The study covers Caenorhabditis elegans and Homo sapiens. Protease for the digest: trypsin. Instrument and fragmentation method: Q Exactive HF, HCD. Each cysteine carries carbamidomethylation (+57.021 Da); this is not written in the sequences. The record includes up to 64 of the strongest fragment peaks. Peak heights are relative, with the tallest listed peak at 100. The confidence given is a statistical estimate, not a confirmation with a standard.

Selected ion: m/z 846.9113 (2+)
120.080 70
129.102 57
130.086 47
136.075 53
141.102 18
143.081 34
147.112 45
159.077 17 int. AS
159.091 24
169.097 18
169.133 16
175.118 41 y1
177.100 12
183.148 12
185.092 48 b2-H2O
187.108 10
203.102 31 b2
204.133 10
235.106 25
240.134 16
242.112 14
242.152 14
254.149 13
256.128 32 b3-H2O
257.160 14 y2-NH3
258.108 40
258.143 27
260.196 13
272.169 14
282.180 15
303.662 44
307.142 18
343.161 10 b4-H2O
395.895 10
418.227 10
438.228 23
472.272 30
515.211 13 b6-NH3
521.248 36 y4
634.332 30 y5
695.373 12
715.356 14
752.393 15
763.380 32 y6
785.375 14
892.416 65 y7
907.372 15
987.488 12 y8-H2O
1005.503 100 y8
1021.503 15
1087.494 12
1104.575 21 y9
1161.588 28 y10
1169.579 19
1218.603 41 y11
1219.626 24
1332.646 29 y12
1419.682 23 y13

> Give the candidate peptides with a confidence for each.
{"TTASNGGVIEELSCVR": 0.99}

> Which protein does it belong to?
Transcription termination factor 4, mitochondrial (MTERF4, Q7Z6M4, Homo sapiens), residues 44 to 59.

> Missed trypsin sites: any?
No missed cleavages.

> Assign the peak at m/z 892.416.
m/z 892.416, ion y7, the last 7 residues (EELSCVR), charge 1+.

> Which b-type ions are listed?
b2.